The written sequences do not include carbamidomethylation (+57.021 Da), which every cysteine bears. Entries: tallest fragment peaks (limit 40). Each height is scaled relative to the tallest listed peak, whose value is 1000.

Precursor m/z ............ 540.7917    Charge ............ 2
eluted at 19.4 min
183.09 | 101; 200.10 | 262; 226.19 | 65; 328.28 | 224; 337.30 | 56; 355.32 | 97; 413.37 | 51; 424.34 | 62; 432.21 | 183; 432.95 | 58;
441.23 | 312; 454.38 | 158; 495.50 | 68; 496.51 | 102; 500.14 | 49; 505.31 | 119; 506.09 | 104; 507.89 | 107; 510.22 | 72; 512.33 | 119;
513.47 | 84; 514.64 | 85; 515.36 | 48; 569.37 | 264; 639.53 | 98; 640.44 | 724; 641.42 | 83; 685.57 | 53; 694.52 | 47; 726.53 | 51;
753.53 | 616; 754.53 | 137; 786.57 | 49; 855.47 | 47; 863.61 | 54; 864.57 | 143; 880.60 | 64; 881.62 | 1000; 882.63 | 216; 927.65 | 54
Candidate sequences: {"AQQLADVEAK[+8.0142]": "99%"}
Formula: C39[13C]6H77N11[15N]2O17
Monoisotopic mass: 1079.5702 Da
Bond coverage: 8 of 9
Neutral mass: 1079.569 Da
Fragment assignments: 226.19: y2 | 355.32: y3 | 454.38: y4 | 569.37: y5 | 640.44: y6 | 753.53: y7 | 881.62: y8 | 505.31: y9++ | 200.10: b2 | 328.28: b3 | 512.33: b5 | 726.53: b7 | 855.47: b8 | 337.30: y3-H2O | 863.61: y8-H2O | 864.57: y8-NH3 | 496.51: y9-H2O++ | 183.09: b2-NH3 | 424.34: b4-NH3 | 495.50: b5-NH3 | 413.37: a4 | 441.23: b4 or y8++ | 641.42: y6 13C | 754.53: y7 13C | 882.63: y8 13C

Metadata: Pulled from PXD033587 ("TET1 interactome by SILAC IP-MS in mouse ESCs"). The sample analysed here came from Mus musculus. Cleavage enzyme: trypsin. Fragmentation: CID; instrument: LTQ Orbitrap Velos. Fragment m/z values are accurate only to about 0.5.